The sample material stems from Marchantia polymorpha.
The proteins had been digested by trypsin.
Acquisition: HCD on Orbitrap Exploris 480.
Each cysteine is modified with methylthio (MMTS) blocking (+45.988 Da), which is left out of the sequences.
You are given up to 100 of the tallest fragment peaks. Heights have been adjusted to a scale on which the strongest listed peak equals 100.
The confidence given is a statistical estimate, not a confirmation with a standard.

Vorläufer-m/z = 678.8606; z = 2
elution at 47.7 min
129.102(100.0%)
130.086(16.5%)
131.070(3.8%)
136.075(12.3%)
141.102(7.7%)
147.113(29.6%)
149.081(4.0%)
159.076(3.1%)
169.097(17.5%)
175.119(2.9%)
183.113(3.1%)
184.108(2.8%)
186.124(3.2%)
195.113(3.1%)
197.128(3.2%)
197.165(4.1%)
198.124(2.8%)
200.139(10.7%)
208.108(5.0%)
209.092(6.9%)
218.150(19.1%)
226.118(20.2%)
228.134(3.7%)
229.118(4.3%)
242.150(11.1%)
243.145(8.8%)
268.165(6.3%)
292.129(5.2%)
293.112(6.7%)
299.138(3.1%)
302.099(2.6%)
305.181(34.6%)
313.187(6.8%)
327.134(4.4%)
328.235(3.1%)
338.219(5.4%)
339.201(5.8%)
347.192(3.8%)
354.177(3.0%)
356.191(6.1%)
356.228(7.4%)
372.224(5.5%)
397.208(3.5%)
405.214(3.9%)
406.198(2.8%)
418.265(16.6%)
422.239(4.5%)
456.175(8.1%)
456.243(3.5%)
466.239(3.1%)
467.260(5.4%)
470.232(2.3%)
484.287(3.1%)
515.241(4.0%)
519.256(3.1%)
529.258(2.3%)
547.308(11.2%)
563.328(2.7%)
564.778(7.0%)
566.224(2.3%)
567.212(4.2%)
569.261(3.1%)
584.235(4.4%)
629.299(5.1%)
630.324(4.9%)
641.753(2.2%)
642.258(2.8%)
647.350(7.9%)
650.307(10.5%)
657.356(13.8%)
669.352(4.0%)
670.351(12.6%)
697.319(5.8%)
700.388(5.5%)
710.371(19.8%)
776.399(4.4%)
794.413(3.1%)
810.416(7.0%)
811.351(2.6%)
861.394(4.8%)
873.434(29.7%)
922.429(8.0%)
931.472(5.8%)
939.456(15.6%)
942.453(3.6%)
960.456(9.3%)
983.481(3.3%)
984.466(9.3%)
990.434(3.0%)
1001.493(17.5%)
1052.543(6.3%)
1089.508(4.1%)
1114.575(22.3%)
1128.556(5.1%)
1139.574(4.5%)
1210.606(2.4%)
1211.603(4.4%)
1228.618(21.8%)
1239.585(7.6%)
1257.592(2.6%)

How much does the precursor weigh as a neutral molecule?
That works out to 1355.707 Da: (m/z − 1.00728) × 2.

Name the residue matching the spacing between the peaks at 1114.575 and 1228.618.
Here the gap is 114.043, a match for asparagine (N) with its residue mass of 114.043.

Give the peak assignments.
129.102 y(1)-18, 130.086 y(1)-17, 136.075 Imm-Y, 147.113 y(1), 159.076 int SA, 200.139 y(2)-18, 218.150 y(2), 226.118 b(2)-17, 228.134 int NL, 242.150 int LQ, 243.145 b(2), 292.129 int QY, 293.112 int YE, 299.138 int YY-28, 305.181 y(3), 327.134 int YY, 328.235 a(3), 338.219 b(3)-18, 339.201 b(3)-17, 356.191 int NLQ, 356.228 b(3), 405.214 int LQY, 406.198 int YEI, 418.265 y(4), 456.175 int YYE, 467.260 b(4)-17, 470.232 b(7)^2, 484.287 b(4), 519.256 int NLQY, 547.308 y(5), 569.261 int YYEI, 584.235 int QYYE, 630.324 b(5)-17, 647.350 b(5), 670.351 precursor-17^2, 710.371 y(6), 810.416 b(6), 873.434 y(7), 922.429 b(7)-17, 939.456 b(7), 983.481 y(8)-18, 984.466 y(8)-17, 1001.493 y(8), 1052.543 b(8), 1114.575 y(9), 1139.574 b(9), 1210.606 b(10), 1211.603 y(10)-17, 1228.618 y(10)

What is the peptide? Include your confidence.
KNLQYYEISAK
ID confidence: very high, 99%
Not ruled out: -